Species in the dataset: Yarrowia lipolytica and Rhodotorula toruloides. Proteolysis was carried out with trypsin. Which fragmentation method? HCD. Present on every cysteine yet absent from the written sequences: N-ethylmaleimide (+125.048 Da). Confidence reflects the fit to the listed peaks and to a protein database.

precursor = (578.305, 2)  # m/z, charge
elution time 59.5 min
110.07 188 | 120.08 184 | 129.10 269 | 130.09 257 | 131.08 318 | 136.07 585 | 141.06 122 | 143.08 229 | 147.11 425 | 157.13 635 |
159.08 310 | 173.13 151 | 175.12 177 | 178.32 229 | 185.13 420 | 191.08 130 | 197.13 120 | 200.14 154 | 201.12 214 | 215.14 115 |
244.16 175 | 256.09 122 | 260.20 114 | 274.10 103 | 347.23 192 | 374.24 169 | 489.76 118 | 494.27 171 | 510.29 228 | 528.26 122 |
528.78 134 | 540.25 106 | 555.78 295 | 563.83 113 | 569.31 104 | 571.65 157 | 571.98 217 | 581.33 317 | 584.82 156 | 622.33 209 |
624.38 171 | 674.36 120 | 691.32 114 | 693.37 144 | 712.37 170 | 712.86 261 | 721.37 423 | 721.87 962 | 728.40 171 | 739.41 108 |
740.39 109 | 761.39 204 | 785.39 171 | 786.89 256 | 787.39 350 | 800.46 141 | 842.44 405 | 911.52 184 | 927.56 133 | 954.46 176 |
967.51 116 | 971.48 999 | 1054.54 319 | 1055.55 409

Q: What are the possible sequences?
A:
  ALENFAYSLK	very strong

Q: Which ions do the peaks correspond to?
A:
  147.11 y1
  260.20 y2
  347.23 y3
  510.29 y4
  581.33 y5
  728.40 y6
  842.44 y7
  971.48 y8
  185.13 b2
  129.10 y1-H2O
  130.09 y1-NH3
  954.46 y8-NH3
  157.13 a2
  569.31 precursor-H2O²⁺
  120.08 F immonium
  136.07 Y immonium